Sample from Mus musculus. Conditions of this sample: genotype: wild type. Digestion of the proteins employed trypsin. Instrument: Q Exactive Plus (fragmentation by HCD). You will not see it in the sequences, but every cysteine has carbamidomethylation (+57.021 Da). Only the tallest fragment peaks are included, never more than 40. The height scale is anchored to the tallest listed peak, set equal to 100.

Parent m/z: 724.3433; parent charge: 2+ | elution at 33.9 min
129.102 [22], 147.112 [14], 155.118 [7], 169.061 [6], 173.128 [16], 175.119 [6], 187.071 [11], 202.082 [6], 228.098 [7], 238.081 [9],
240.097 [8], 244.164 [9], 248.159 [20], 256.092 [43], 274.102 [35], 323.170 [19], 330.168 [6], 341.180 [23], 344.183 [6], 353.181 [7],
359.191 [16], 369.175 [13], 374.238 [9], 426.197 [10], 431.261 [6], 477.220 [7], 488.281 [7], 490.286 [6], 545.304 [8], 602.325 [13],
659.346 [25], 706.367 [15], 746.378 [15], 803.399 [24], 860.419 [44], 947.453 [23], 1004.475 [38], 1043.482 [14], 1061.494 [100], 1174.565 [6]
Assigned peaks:
y_1-H2O: 129.102
y_1: 147.112
b_2-H2O: 169.061
b_2: 187.071
int. GGS: 202.082
b_3-H2O: 256.092
b_3: 274.102
b_4-H2O: 369.175
y_4: 374.238
b_5-H2O: 426.197
y_5: 431.261
y_6: 488.281
y_7: 545.304
y_8: 602.325
y_9: 659.346
y_10: 746.378
y_11: 803.399
y_12: 860.419
y_13: 947.453
y_14: 1004.475
y_15-H2O: 1043.482
y_15: 1061.494
Call: EGSIGGSGGSGGGGGGGLK (high)
Elemental formula: C56H94N20O25
Monoisotopic mass: 1446.6699 Da
Error: +1.5 ppm
Intensity explained: 71%
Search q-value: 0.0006
Organism: Mus musculus